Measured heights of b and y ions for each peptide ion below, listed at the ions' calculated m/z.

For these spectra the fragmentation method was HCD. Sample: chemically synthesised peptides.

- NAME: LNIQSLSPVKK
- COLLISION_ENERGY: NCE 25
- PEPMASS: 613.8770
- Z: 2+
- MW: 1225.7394
#MZ | Intensity | ion
147.113 | 14 | y1
228.134 | 100 | b2
275.208 | 10 | y2
341.218 | 28 | b3
443.771 | 6 | y8^2
469.277 | 11 | b4
471.329 | 23 | y4
500.314 | 63 | y9^2
556.309 | 7 | b5
557.335 | 36 | y10^2
558.361 | 26 | y5
669.393 | 5 | b6
671.445 | 18 | y6
756.425 | 6 | b7
758.477 | 76 | y7
886.536 | 65 | y8
952.546 | 5 | b9
999.620 | 42 | y9
1080.641 | 3 | b10
1113.663 | 4 | y10

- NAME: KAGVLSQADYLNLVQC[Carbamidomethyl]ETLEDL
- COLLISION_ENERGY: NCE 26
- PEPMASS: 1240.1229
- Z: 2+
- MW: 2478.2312
#MZ | Intensity | ion
132.102 | 8 | y1
200.139 | 7 | b2
247.129 | 12 | y2
257.161 | 5 | b3
356.229 | 32 | b4
376.171 | 23 | y3
469.313 | 56 | b5
489.255 | 25 | y4
556.345 | 17 | b6
590.303 | 33 | y5
630.833 | 14 | b12^2
684.404 | 41 | b7
687.375 | 31 | b13^2
719.346 | 18 | y6
736.909 | 18 | b14^2
755.441 | 44 | b8
800.938 | 23 | b15^2
870.468 | 54 | b9
879.376 | 59 | y7
880.954 | 29 | b16^2
945.475 | 30 | b17^2
995.999 | 67 | b18^2
1007.435 | 100 | y8
1033.531 | 54 | b10
1052.541 | 29 | b19^2
1106.503 | 26 | y9
1117.062 | 45 | b20^2
1146.615 | 97 | b11
1174.576 | 40 | b21^2
1219.588 | 6 | y10
1260.658 | 38 | b12
1333.630 | 11 | y11
1373.742 | 54 | b13
1472.811 | 76 | b14
1600.869 | 12 | b15

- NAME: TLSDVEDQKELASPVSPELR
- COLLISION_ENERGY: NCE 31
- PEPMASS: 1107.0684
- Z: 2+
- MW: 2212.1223
#MZ | Intensity | ion
175.119 | 20 | y1
215.139 | 19 | b2
288.203 | 28 | y2
302.171 | 4 | b3
417.198 | 23 | b4
514.298 | 42 | y4
516.266 | 13 | b5
601.330 | 35 | y5
645.309 | 9 | b6
663.375 | 3 | y12^2
700.399 | 5 | y6
727.404 | 6 | y13^2
760.336 | 15 | b7
784.918 | 4 | y14^2
797.452 | 100 | y7
849.439 | 7 | y15^2
884.484 | 80 | y8
888.395 | 8 | b8
898.973 | 15 | y16^2
955.521 | 64 | y9
1000.003 | 17 | y18^2
1016.490 | 4 | b9
1056.545 | 3 | y19^2
1068.605 | 56 | y10
1145.532 | 21 | b10
1197.647 | 61 | y11
1258.616 | 16 | b11
1325.742 | 30 | y12
1329.653 | 13 | b12
1416.685 | 8 | b13
1453.801 | 21 | y13
1568.828 | 14 | y14
1612.807 | 3 | b15
1697.870 | 14 | y15
1699.839 | 6 | b16
1796.939 | 2 | y16
1911.966 | 2 | y17
1925.934 | 1 | b18
1998.998 | 3 | y18

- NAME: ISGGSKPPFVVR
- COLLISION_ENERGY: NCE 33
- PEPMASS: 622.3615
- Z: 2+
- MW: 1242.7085
#MZ | Intensity | ion
175.119 | 10 | y1
201.123 | 6 | b2
258.145 | 1 | b3
274.187 | 2 | y2
315.166 | 2 | b4
357.719 | 7 | y6^2
373.256 | 1 | y3
402.198 | 2 | b5
421.766 | 2 | y7^2
465.282 | 1 | y8^2
493.793 | 2 | y9^2
520.324 | 1 | y4
522.303 | 13 | y10^2
530.293 | 4 | b6
565.819 | 40 | y11^2
617.377 | 9 | y5
627.346 | 1 | b7
714.430 | 100 | y6
842.525 | 7 | y7
871.467 | 1 | b9
929.557 | 4 | y8
970.536 | 1 | b10
986.578 | 2 | y9
1043.600 | 11 | y10
1069.604 | 1 | b11
1130.632 | 7 | y11

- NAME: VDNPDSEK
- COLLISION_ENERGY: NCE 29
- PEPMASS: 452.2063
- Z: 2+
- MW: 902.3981
#MZ | Intensity | ion
147.113 | 40 | y1
215.103 | 53 | b2
276.155 | 3 | y2
288.137 | 13 | y5^2
329.146 | 11 | b3
363.187 | 24 | y3
478.214 | 13 | y4
575.267 | 90 | y5
689.310 | 81 | y6
804.337 | 100 | y7

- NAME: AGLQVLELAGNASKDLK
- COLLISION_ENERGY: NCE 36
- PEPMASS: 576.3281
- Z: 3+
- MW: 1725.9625
#MZ | Intensity | ion
129.066 | 16 | b2
147.113 | 50 | y1
242.150 | 85 | b3
260.197 | 56 | y2
370.208 | 31 | b4
375.224 | 20 | y3
452.248 | 34 | y9^2
469.277 | 7 | b5
503.319 | 6 | y4
508.790 | 35 | y10^2
573.312 | 5 | y11^2
590.351 | 33 | y5
629.854 | 27 | y12^2
661.388 | 28 | y6
679.388 | 23 | y13^2
711.404 | 6 | b7
734.394 | 9 | b15^2
743.417 | 9 | y14^2
775.431 | 18 | y7
832.452 | 87 | y8
903.489 | 100 | y9
1016.573 | 51 | y10
1145.616 | 34 | y11
1258.700 | 21 | y12